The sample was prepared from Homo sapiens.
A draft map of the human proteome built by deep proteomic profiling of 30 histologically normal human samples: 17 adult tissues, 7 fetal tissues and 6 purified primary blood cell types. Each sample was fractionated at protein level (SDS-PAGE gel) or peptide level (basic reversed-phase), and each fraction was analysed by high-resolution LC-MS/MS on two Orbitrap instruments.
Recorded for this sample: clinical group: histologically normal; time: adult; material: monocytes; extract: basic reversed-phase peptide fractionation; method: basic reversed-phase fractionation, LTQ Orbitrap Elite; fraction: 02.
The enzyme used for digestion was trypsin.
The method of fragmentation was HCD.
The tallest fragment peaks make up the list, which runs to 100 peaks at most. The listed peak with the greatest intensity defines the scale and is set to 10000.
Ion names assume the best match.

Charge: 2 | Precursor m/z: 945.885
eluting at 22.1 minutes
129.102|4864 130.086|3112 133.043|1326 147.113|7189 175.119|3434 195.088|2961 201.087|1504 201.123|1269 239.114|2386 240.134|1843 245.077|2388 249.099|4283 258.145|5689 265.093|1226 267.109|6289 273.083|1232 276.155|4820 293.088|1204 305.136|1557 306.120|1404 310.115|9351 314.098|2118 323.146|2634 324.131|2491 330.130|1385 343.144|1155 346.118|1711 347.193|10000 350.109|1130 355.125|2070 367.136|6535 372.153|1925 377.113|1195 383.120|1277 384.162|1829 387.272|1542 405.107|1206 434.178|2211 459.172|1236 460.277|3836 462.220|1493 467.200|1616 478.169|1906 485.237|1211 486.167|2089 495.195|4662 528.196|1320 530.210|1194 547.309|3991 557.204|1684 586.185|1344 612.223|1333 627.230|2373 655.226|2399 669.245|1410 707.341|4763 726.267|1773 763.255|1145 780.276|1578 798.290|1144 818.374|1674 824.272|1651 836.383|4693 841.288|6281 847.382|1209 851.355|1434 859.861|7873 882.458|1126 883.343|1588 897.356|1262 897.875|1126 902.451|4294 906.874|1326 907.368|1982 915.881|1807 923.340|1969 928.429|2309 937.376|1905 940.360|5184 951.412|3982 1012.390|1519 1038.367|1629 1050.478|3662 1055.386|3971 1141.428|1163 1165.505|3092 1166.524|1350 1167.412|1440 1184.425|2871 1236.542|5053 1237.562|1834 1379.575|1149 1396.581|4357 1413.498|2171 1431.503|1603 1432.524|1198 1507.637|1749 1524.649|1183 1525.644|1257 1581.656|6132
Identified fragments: 147.11 is y1 | 276.16 is y2 | 347.19 is y3 | 460.28 is y4 | 547.31 is y5 | 707.34 is y6 | 836.38 is y7 | 951.41 is y8 | 1050.48 is y9 | 1165.51 is y10 | 1236.54 is y11 | 1396.58 is y12 | 1581.66 is y14 | 859.86 is y15²⁺ | 310.12 is b2 | 367.14 is b3 | 495.20 is b4 | 655.23 is b5 | 726.27 is b6 | 841.29 is b7 | 940.36 is b8 | 1055.39 is b9 | 528.20 is b9²⁺ | 1184.43 is b10 | 1431.50 is b12 | 129.10 is y1-H2O | 130.09 is y1-NH3 | 258.15 is y2-H2O | 818.37 is y7-H2O | 467.20 is y8-H2O²⁺ | 851.36 is y15-NH3²⁺ | 478.17 is b4-NH3 | 824.27 is b7-NH3 | 923.34 is b8-NH3 | 1038.37 is b9-NH3 | 1167.41 is b10-NH3 | 627.23 is a5 | 937.38 is parent-NH3²⁺ | 195.09 is int. HG | 201.09 is int. AE | 201.12 is int. SL | 245.08 is int. DE | 323.15 is int. HGQ | 330.13 is int. DVD | 346.12 is int. GQC[+57.0215] | 377.11 is int. EC[+57.0215]S | 405.11 is int. DEC[+57.0215] | 459.17 is int. DVDE | 133.04 is immonium C(cam)
Likeliest peptide: [+43.0058]-EHGQC[+57.0215]ADVDEC[+57.0215]SLAEK, 99%
Monoisotopic mass: 1889.7520 Da
Bond coverage: 15 of 15
Neutral mass: 1889.755 Da